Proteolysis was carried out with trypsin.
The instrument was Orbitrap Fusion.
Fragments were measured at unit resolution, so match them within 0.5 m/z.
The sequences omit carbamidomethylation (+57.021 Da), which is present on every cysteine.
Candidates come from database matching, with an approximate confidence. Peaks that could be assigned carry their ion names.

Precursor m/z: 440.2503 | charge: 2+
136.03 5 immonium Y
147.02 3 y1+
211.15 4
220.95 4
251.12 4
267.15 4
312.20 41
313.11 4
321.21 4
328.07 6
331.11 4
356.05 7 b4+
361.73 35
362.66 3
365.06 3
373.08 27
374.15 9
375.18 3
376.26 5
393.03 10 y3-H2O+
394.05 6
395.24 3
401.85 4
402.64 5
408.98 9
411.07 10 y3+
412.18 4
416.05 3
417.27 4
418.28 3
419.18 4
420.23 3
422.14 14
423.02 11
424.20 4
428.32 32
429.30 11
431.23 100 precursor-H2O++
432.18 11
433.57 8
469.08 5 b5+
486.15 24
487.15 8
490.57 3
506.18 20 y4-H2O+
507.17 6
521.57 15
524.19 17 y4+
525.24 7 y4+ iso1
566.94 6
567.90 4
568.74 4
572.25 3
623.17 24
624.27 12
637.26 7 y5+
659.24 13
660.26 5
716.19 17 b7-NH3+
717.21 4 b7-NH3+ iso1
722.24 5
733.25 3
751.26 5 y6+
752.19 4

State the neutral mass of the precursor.
878.486 Da, found by subtracting 1.00728 from the m/z and multiplying the difference by 2.

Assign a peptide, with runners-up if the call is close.
AGNLIYTK
Match confidence: very high
Also possible: none

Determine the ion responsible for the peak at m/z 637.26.
m/z 637.26 is y5+: the last 5 residues (LIYTK), charge 1+.

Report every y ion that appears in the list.
y1, y3, y4, y5 and y6.